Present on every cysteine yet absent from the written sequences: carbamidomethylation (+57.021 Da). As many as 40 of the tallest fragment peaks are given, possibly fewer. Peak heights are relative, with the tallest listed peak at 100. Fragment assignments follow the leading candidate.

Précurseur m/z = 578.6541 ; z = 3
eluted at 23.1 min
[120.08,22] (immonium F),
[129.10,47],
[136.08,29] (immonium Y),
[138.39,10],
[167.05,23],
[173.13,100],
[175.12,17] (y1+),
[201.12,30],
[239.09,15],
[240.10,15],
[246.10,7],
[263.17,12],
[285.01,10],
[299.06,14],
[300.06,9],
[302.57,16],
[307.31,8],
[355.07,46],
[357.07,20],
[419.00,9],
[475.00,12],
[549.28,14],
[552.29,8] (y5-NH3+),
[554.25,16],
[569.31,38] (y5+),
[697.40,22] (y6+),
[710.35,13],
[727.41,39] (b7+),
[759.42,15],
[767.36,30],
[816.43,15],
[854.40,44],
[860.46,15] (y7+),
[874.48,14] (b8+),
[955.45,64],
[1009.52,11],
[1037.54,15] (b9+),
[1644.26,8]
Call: RAVATIDFYKGHTVR
Estimated probability: 0.90
Also possible: -
Modified residues: none
Formula: C78H124N24O21
Calculated mass: 1732.9373 Da
Mass error: +1.8 ppm
Explained intensity: 26%
Cleavages seen: 5 of 14
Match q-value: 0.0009
Organism: Aspergillus brasiliensis
Order taken from the database: R1-D7, G11-V14

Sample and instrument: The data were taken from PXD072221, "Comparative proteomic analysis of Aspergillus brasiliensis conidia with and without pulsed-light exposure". The sample under study is from Aspergillus brasiliensis CBS 101740. The sample: strain: CBS 101740; material: conidia; treatment: untreated control; dose: 0 J/cm2. The proteins had been digested by trypsin. The data come from Q Exactive HF.